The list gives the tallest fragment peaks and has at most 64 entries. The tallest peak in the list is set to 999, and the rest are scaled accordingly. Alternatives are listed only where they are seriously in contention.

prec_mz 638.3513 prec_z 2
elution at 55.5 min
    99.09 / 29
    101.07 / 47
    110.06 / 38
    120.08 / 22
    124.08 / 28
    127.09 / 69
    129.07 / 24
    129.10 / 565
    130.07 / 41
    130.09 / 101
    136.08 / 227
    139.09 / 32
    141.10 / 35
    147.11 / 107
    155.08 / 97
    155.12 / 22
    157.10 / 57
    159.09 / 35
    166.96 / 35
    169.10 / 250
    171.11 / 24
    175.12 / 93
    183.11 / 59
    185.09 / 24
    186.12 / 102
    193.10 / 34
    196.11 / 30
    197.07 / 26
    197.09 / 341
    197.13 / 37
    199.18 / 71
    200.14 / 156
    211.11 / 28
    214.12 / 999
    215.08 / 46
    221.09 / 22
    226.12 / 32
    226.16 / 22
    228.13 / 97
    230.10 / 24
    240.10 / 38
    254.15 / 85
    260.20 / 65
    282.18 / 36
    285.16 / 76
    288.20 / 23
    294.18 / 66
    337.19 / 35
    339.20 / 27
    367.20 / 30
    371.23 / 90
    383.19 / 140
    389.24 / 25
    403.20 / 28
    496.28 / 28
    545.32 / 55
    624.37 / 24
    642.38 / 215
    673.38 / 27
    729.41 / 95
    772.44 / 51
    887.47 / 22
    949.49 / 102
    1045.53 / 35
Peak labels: y(1) +K at 147.11, y(2) +L at 260.20, y(3) +E at 389.24, y(6) +PGV at 642.38, y(7) +S at 729.41, y(9) +GY at 949.49, b(2) +VN at 214.12, b(9) at 887.47, y(1)-18 at 129.10, y(1)-17 at 130.09, y(3)-18 at 371.23, y(6)-18 at 624.37, b(2)-18 at 196.11, b(2)-17 at 197.09, b(4)-17 at 367.20, a(2) at 186.12, int. PG-28 at 127.09, int. PG at 155.08, int. GV at 157.10, int. IG at 171.11, int. SP at 185.09, int. GY-28 at 193.10, int. NI-28 at 200.14, int. GY at 221.09, int. NI at 228.13, int. PGV at 254.15, int. NIG at 285.16, int. PGVE at 383.19, int. PGVEL at 496.28, imm. Y at 136.08
Best match: VNIGYSPGVELK (prob. 0.99)
PTMs: none | Precursor mass error: +0.8 ppm | Share of listed intensity explained: 73% | Bond coverage: 7 of 11 | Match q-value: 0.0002 | From protein: Helix-turn-helix family protein (BG04_1039, A0A0B6AKZ4) | Residues: 283-294 | Measured neutral mass: 1274.688 Da

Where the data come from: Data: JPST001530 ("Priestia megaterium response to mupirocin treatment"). Organism of origin: Priestia megaterium NBRC 15308 = ATCC 14581. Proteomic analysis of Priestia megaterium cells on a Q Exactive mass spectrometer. Proteolysis: trypsin. Instrument: Q Exactive.